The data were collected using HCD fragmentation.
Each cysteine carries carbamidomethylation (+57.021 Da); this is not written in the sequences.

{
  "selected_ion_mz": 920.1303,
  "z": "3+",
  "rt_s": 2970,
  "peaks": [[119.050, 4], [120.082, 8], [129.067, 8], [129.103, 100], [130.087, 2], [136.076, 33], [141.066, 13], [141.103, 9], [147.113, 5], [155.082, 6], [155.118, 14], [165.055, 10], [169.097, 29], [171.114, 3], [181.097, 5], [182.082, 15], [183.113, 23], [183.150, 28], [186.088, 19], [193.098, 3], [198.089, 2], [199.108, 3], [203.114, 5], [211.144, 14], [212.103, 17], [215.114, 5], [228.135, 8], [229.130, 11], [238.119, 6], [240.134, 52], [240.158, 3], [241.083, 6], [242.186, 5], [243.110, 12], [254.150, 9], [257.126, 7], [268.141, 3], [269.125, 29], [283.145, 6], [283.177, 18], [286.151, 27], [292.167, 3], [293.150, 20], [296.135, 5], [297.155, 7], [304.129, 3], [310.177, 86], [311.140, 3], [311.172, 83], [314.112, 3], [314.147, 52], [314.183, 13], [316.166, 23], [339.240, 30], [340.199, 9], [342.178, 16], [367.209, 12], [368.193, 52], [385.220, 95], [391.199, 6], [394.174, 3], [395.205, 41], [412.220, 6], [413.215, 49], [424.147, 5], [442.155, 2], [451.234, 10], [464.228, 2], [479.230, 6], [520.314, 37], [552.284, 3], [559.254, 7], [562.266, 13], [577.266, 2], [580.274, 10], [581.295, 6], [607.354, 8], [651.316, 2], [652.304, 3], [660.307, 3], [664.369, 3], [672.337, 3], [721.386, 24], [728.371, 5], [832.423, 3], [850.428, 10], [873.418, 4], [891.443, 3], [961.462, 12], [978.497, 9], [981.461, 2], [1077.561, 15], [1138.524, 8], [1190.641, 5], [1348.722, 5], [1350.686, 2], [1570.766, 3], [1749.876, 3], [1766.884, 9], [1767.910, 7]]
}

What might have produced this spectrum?
AGGAGVPAFYTPTGYGTLVQEGGSPIKY
How sure: 0.99

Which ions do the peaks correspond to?
120.082 → imm(F)
129.067 → b2
136.076 → imm(Y)
182.082 → y1
186.088 → b3
228.135 → int. AGV
229.130 → a4
243.110 → int. GGAG
254.150 → int. GVP
257.126 → b4
286.151 → a5
292.167 → y2-H2O
293.150 → y2-NH3
296.135 → b5-H2O
310.177 → y2
314.147 → b5
316.166 → int. PAF
339.240 → int. PIK
385.220 → a6
395.205 → b6-H2O
413.215 → b6
479.230 → int. PAFY
520.314 → y4
577.266 → int. PTGYGT
580.274 → int. PAFYT
581.295 → b8
607.354 → y5
664.369 → y6
721.386 → y7
728.371 → b9
832.423 → y8-H2O
850.428 → y8
873.418 → b10-H2O
891.443 → b10
961.462 → y9-NH3
978.497 → y9
1077.561 → y10
1190.641 → y11
1348.722 → y13
1749.876 → y17-NH3
1766.884 → y17

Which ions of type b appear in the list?
b2, b3, b4, b5, b6, b8, b9 and b10.

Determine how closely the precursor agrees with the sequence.
A theoretical m/z of 920.1289 puts the error at +1.5 ppm.

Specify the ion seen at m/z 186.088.
For m/z 186.088, the assignment is b3: the first 3 residues (AGG), charge 1+.